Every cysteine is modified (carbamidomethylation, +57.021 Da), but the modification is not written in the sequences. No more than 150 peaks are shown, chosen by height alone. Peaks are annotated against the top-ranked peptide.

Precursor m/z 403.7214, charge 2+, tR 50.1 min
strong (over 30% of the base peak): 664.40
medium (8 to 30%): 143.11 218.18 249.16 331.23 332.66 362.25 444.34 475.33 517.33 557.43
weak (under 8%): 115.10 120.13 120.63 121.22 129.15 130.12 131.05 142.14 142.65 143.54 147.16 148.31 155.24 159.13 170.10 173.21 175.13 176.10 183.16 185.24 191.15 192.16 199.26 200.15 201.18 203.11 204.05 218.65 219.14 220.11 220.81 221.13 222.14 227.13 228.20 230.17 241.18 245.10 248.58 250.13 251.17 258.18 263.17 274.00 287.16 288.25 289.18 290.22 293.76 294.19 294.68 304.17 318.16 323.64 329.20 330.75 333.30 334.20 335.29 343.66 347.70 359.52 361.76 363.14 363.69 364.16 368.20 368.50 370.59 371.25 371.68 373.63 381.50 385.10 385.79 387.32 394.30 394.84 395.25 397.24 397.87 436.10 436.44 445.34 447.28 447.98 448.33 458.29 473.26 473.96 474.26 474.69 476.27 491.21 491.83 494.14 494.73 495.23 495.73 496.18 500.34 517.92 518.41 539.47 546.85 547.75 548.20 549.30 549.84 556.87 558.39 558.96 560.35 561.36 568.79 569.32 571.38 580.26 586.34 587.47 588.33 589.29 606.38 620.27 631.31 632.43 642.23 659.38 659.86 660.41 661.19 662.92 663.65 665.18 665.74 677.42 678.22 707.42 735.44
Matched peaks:
y1 +K 147.16
y2 +A 218.18
y3 +L 331.23
y5 +DA 517.33
y6 +F 664.40
y6(2+) 332.66
y7 +A 735.44
b2 +AA 143.11
b3 +F 290.22
b5 +DA 476.27
b6 +L 589.29
b7 +A 660.41
y1-18 129.15
a2 115.10
precursor-18(2+) 394.84
imm(F) 120.13
Match: AAFDALAK
Confidence in the match: 0.98
Calculated monoisotopic mass: 805.4334 Da | Precursor mass error: -6.4 ppm | Residues the ladder does not order: D4-A5

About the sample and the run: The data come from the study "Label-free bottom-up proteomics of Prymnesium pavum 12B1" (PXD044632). The sample is from Prymnesium parvum. The sample: strain: 12B1; material: lyophilized cell pellet; extract: tryptic peptides (urea/SDS lysate). enzyme=trypsin. Note that the data were acquired on Orbitrap Fusion with CID fragmentation. Low-resolution MS/MS; allow 0.5 m/z on fragment masses.